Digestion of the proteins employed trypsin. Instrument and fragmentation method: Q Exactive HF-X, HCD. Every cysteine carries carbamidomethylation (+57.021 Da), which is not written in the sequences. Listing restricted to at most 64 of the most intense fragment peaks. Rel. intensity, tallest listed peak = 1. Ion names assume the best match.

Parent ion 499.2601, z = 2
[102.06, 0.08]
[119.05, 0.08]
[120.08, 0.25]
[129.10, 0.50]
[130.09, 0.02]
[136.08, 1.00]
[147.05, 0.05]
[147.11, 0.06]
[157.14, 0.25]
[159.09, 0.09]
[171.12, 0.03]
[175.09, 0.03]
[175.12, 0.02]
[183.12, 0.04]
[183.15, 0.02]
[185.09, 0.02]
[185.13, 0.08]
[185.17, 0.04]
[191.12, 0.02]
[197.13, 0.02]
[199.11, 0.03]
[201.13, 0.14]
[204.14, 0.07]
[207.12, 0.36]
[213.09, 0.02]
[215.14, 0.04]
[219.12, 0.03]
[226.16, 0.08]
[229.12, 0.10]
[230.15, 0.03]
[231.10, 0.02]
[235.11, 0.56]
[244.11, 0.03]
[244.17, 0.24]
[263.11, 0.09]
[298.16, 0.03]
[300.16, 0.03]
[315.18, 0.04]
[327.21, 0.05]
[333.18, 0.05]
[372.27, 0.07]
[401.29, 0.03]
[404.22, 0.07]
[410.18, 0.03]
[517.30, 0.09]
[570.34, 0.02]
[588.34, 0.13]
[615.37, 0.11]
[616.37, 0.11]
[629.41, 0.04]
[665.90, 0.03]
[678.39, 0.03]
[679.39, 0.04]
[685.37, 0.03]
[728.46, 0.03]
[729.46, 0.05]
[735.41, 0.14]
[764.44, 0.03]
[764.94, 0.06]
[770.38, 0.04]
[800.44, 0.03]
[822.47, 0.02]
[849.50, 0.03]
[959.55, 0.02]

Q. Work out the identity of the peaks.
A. Imm-E = 102.06, Imm-F = 120.08, y1-H2O = 129.10, y1-NH3 = 130.09, y1 = 147.11, y2 = 204.14, a2 = 235.11, b2 = 263.11, y3 = 333.18, y4 = 404.22, b3 = 410.18, y5 = 517.30, y6-H2O = 570.34, y6 = 588.34, y7 = 735.41

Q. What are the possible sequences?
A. DFFALAEGK (99%)

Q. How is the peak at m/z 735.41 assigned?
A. At m/z 735.41: y7, corresponding to the last 7 residues (FALAEGK), charge 1+.

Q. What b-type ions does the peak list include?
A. b2 and b3.

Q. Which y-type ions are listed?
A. y1, y2, y3, y4, y5, y6 and y7.

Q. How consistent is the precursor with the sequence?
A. theoretical_mz=499.2531; error=+14.0 ppm.